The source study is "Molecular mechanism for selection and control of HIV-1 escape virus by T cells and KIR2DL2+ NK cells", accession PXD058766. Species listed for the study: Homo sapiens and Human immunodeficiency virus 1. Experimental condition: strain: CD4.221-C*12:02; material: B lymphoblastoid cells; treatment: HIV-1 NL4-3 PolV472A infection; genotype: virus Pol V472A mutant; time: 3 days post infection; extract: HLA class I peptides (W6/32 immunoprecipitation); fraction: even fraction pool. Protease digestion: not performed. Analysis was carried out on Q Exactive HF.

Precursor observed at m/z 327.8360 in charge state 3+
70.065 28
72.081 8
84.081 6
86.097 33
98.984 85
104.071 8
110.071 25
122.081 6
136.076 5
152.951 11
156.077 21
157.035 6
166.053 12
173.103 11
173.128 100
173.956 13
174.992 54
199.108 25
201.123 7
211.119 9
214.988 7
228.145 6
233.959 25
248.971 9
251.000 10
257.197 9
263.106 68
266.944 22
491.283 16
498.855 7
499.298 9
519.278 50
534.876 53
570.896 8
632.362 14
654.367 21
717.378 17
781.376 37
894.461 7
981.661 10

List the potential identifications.
SLARPGHPM[Oxidation] (95%)

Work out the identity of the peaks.
166.05 y1
263.11 y2
781.38 y7
894.46 y8
201.12 b2
199.11 y2-CH4SO
717.38 y7-CH4SO
173.13 a2
70.07 imm P
86.10 imm L/I
110.07 imm H